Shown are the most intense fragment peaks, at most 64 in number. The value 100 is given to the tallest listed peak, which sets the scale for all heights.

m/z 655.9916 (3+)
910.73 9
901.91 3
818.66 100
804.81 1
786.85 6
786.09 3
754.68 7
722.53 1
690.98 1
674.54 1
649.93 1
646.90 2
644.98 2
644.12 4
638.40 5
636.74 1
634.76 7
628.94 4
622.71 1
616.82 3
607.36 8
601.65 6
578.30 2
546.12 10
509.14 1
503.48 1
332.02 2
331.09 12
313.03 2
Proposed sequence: not identified

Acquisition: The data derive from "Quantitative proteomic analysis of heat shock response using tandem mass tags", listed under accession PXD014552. The sample derives from Saccharomyces cerevisiae. The sample: run type: fraction series; method: TMT 2-plex, multinotch SPS-MS3, Orbitrap Fusion; fraction: fraction 2. Fragments were measured at unit resolution, so match them within 0.5 m/z.